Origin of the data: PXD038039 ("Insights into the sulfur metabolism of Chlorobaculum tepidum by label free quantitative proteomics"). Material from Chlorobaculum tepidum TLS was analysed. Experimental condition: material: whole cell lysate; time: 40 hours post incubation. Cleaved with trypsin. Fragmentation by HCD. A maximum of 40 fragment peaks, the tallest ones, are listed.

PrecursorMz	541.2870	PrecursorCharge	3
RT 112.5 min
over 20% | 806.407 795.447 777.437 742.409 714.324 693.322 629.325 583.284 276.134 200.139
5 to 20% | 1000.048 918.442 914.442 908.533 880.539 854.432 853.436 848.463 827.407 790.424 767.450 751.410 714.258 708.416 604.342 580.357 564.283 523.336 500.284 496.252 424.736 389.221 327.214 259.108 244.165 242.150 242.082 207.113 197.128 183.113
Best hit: GLRPVGQSIMSSSFR (99%)
Theoretical neutral mass: 1620.8406 Da
Mass error: -0.9 ppm
Bond coverage: 8 of 14
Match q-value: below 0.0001
Protein match: Precorrin-3B C17-methyltransferase/precorrin-8X methylmutase (cbiCH, Q8KFE0)
Residues: 262-276
Protein's organism: Chlorobaculum tepidum
Order taken from the database: G1-R3, P4-V5, S12-R15
Annotated peaks:
y4 496.25
y5 583.28
y6 714.32
y7 827.41
y8 914.44
b3 327.21
b5 523.34
b6 580.36
b7 708.42
b8 795.45
b9 908.53
b8-H2O 777.44
b8-H2O(2+) 389.22
a8 767.45
a9 880.54